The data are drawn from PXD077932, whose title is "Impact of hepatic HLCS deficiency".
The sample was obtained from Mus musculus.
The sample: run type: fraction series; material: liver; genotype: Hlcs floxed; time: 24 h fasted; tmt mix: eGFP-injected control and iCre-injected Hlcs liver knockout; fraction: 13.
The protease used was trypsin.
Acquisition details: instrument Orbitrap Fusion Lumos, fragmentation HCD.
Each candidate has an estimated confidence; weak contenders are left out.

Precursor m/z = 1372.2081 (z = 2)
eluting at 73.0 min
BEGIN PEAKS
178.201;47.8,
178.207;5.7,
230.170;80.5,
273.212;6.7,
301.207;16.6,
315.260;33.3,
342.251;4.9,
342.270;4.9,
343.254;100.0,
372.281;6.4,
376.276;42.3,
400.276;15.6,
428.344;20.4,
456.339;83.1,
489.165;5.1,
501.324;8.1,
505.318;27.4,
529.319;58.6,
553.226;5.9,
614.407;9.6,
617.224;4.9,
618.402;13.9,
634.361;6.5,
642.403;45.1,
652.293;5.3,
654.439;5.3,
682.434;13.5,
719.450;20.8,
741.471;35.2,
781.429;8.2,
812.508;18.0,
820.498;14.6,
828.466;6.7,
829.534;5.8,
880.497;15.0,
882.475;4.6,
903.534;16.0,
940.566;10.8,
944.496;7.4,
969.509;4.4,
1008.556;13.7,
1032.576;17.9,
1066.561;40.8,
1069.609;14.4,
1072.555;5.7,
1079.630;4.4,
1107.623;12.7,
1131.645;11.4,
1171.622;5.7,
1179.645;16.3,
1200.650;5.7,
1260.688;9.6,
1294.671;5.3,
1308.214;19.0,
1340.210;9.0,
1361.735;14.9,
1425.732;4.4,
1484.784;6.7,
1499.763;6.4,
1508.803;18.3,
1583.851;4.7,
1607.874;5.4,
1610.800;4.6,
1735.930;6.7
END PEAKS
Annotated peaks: y1 at 376.276 | y2 at 505.318 | y3 at 618.402 | y4 at 719.450 | y5 at 820.498 | y10 at 1425.732 | b1 at 343.254 | b2 at 456.339 | b4 at 682.434 | b6 at 944.496 | b7 at 1072.555 | b8 at 1171.622 | y6-CH4SO at 903.534 | y7-CH4SO at 1032.576 | y8-CH4SO at 1131.645 | y9-CH4SO at 1260.688 | y10-CH4SO at 1361.735 | y11-CH4SO at 1508.803 | y12-CH4SO at 1607.874 | y13-CH4SO at 1735.930 | b6-CH4SO at 880.497 | b7-CH4SO at 1008.556 | b8-CH4SO at 1107.623 | b11-CH4SO at 1484.784 | b12-CH4SO at 1583.851 | a1 at 315.260 | a2 at 428.344 | a4 at 654.439 | prec-CH4SO++ at 1340.210 | int. PEM[Oxidation]D at 489.165 | int. PEM[Oxidation]DQ at 617.224 | tag ion at 230.170
First choice: [TMT6plex]-LIPEM[Oxidation]DQVFTEVEM[Oxidation]TTLEK[TMT6plex]
Confidence in the match: 99%
Chemical formula: C115[13C]8H201N23[15N]2O40S2 | Mass error: -3.5 ppm | Bond coverage: 12 of 18 | Precursor neutral mass: 2742.402 Da
Looks chimeric with: [TMT6plex]-AVEIVAQEMM[Oxidation]TDLPSTFEEK[TMT6plex] (2+, m/z 1371.70): b2 at 400.276 | b3 at 529.319 | y3 at 634.361 | b4 at 642.403 | b5 at 741.471 | y4 at 781.429 | b6 at 812.508 | y5 at 882.475 | b7 at 940.566 | y6 at 969.509 | y7 at 1066.561 | b8 at 1069.609 | y8 at 1179.645 | b9 at 1200.650 | y9 at 1294.671